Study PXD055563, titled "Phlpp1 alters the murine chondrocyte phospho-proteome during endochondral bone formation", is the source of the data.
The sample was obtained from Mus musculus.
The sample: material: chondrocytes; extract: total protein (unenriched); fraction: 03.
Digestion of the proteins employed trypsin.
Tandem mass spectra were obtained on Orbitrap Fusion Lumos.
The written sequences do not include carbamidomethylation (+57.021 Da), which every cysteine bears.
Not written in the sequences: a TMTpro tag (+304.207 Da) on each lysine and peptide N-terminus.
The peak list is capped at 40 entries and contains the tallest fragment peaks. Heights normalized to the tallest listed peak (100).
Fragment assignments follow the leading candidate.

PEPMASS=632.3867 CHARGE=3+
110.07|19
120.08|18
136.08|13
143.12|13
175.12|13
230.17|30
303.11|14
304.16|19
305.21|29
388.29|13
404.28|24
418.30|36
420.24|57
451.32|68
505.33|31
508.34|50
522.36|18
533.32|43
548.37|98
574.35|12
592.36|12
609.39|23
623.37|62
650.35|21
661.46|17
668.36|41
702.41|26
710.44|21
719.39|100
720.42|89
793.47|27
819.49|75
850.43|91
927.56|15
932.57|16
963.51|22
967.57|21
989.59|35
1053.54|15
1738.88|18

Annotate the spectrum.
- 720.42: b4
- 819.49: b5
- 451.32: y1
- 623.37: y3
- 508.34: y2
- 989.59: b7
- 505.33: b2
- 305.21: whole tag
- 793.47: y5
- 702.41: b4-H2O
- 404.28: b1
- 932.57: b6
- 574.35: b3-H2O
- 592.36: b3

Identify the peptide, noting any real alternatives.
VTSQVLGLGIN(deam)GK
Estimated probability: 0.99
Close rivals: none found

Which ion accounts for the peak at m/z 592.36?
m/z 592.36 = b3; the first 3 residues (VTS), charge 1+.

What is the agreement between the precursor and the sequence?
Error in ppm: -0.1 (calculated m/z 632.3868).